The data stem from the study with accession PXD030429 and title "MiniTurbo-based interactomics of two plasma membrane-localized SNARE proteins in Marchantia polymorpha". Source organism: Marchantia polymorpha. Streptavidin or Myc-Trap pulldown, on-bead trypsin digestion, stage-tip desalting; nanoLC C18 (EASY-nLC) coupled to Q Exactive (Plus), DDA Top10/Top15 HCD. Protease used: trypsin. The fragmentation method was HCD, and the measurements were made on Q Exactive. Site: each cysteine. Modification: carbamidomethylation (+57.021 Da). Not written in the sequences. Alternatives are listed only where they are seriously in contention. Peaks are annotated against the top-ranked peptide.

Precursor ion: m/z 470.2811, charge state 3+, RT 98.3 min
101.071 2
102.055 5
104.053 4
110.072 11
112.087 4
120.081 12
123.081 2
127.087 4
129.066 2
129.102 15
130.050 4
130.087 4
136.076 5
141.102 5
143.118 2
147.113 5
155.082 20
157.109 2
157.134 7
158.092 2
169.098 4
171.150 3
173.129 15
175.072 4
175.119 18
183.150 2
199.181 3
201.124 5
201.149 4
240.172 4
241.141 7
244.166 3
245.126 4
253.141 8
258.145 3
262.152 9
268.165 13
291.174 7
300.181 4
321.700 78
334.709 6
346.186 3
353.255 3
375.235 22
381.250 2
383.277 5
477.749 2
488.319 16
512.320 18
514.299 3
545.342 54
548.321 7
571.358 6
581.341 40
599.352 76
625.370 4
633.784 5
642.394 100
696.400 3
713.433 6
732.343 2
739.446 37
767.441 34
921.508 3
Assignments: 175.119: y1 +R, 262.152: y2 +S, 375.235: y3 +I, 488.319: y4 +I, 545.342: y5 +G, 642.394: y6 +P, 321.700: y6²⁺, 713.433: y7 +A, 383.277: b3 +RLI, 512.320: b4 +E, 599.352: b5 +S, 300.181: b5²⁺, 696.400: b6 +P, 767.441: b7 +A, 921.508: b9 +PG, 157.109: y1-H2O, 158.092: y1-NH3, 245.126: y2-NH3, 625.370: y6-NH3, 127.087: b2-NH3²⁺, 581.341: b5-H2O, 291.174: b5-H2O²⁺, 571.358: a5, 739.446: a7, 141.102: internal PA-CO, 155.082: internal PG, 169.098: internal PA, 173.129: internal IS-CO, 201.124: internal IS, 268.165: internal PGI, 381.250: internal PGII, 102.055: imm E, 112.087: imm R-NH3
Rank 1: RLIESPAPGIISR
Confidence: 0.99
Elemental formula: C62H109N19O18
Monoisotopic mass: 1407.8198 Da
Precursor error: +1.2 ppm
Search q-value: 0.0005
Protein: ATP synthase subunit alpha, chloroplastic (atpA, P06283)
Protein positions: 128-140
Taxon: Marchantia polymorpha
Precursor neutral mass: 1407.821 Da
Residues whose order the peaks leave open: R1-I3